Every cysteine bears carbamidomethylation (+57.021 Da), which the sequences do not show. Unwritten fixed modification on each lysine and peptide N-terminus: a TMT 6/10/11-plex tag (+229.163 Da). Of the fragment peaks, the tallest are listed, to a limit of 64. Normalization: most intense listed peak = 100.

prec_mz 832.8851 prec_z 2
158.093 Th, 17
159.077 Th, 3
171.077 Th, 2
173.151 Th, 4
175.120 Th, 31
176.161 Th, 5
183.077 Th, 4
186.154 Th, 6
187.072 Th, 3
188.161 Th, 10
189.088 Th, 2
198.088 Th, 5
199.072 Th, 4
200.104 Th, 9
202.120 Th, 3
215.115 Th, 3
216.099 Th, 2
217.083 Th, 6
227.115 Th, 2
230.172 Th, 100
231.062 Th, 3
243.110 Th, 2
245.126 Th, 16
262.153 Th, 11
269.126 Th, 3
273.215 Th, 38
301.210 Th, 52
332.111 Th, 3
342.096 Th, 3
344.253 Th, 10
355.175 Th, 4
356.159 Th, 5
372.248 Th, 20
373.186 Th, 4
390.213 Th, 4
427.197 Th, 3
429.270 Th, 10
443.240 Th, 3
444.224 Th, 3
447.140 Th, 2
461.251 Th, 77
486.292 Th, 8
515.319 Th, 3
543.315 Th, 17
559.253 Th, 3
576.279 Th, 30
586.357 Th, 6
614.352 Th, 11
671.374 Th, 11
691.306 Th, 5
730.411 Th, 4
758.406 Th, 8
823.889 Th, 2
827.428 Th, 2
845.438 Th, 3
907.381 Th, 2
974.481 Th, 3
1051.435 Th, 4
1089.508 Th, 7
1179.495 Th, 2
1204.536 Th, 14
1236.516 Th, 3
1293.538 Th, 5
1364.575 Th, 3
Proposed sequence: AAGGGAGSSEDDAQSR
Assignment confidence: very high, 99%
Modified residues: only the fixed ones
Elemental formula: C61[13C]4H106N21[15N]O29
Calculated monoisotopic mass: 1663.7601 Da
Share of listed intensity explained: 91%
Backbone bonds with an ion: 15 of 15
Protein: Golgi phosphoprotein 3 (GOLPH3, Q9H4A6)
Location: 28-43
Taxon: Homo sapiens
Neutral mass: 1663.756 Da
Order not fixed by the main ion series: none
Matched peaks:
m/z 230.172: cleaved tag
m/z 461.251: y4
m/z 301.210: b1
m/z 273.215: a1
m/z 175.120: y1
m/z 576.279: y5
m/z 372.248: b2
m/z 158.093: y1-17
m/z 543.315: b5
m/z 245.126: y2-17
m/z 1204.536: b12
m/z 614.352: b6
m/z 671.374: b7
m/z 262.153: y2
m/z 344.253: a2
m/z 429.270: b3
m/z 200.104: int AQ
m/z 486.292: b4
m/z 758.406: b8
m/z 1089.508: b11
m/z 586.357: a6
m/z 217.083: int SE
m/z 691.306: y6
m/z 198.088: int QS-18
m/z 1293.538: y14
m/z 199.072: int SE-18
m/z 390.213: y3
m/z 730.411: a8
m/z 1051.435: y10
m/z 373.186: y3-17
m/z 187.072: int DA
m/z 845.438: b9
m/z 159.077: int DA-28
m/z 231.062: int DD
m/z 443.240: y4-18
m/z 1236.516: y13
m/z 1364.575: y15
m/z 444.224: y4-17
m/z 515.319: a5
m/z 332.111: int SED
m/z 559.253: y5-17
m/z 974.481: b10
m/z 216.099: int QS
m/z 1179.495: y12
m/z 243.110: int AGGG
m/z 827.428: b9-18
m/z 189.088: int SE-28
m/z 447.140: int SEDD
m/z 907.381: y8
m/z 823.889: p-18(2+)

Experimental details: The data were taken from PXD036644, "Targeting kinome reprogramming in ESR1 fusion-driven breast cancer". The study's record names Homo sapiens and Mus musculus. The sample: material: patient-derived xenograft tumor; clinical group: ER-positive breast cancer; fraction: 04. The protein sample was treated with trypsin for digestion. How were the spectra acquired? On LTQ Orbitrap, using HCD.